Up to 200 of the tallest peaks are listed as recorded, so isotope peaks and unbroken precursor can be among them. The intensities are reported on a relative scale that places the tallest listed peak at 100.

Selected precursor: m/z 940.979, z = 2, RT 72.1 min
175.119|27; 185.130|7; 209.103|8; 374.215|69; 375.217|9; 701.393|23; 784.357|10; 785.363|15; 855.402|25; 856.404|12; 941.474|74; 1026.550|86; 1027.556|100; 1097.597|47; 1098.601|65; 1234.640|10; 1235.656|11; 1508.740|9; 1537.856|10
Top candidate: LAEEGFHAPLDLVDGAAR (prob. 90%)
PTMs: none; Elemental formula: C83H129N23O27; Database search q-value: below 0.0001; Measured neutral mass: 1879.943 Da; Order not fixed by the main ion series: L1-A2, E3-F6, P9-D11, L12-D14, G15-A17
What each peak is: y1 at 175.119; b2 at 185.130; int(HA) at 209.103; y4 at 374.215; y4 iso1 at 375.217; y7 at 701.393; b7 at 784.357; b8 at 855.402; b8 iso1 at 856.404; y10 at 1026.550; y10 iso1 at 1027.556; y11 at 1097.597; y12 at 1234.640

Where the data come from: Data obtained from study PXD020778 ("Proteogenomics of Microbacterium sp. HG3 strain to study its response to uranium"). The sample was obtained from Microbacterium sp. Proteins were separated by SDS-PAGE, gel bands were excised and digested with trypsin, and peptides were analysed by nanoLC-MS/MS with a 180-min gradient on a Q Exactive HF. Experimental condition: strain: HG3. The digesting enzyme was trypsin. The mass spectrometer was Q Exactive HF.